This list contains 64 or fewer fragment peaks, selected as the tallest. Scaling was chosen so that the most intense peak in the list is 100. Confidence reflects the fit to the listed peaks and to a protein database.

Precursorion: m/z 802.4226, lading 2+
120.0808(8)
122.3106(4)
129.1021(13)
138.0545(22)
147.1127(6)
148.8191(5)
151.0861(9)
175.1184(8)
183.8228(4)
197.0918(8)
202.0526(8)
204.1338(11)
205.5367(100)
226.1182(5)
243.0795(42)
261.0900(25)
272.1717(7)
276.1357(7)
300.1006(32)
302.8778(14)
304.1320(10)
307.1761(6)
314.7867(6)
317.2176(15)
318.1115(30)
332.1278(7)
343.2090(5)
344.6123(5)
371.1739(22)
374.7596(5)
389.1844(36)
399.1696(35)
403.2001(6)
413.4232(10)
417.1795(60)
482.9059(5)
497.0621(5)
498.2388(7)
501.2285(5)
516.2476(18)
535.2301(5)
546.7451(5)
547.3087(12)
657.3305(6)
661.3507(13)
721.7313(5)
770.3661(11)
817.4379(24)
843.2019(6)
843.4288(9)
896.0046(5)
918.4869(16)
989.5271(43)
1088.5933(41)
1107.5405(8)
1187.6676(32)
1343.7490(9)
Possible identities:
* [+42.0106]-AM[+15.9949]GVVVATGVNTEIGK [likely, 65%]
Measured neutral mass: 1602.831 Da
Explained peaks:
y1: 147.1127
y2: 204.1338
y3: 317.2176
y5: 547.3087
y6: 661.3507
y8: 817.4379
y9: 918.4869
y10: 989.5271
y11: 1088.5933
y12: 1187.6676
y14: 1343.7490
b2: 261.0900
b3: 318.1115
b4: 417.1795
b5: 516.2476
y1-H2O: 129.1021
b2-CH4SO: 197.0918
b2-H2O: 243.0795
b3-H2O: 300.1006
b4-H2O: 399.1696
b5-H2O: 498.2388
a4: 389.1844
internal-M[+15.9949]GV: 304.1320
internal-M[+15.9949]GVV: 403.2001

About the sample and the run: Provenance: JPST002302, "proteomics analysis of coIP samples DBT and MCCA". This sample is of Mus musculus origin. Enzyme used for proteolysis: trypsin. Fragmentation: HCD; instrument: Q Exactive.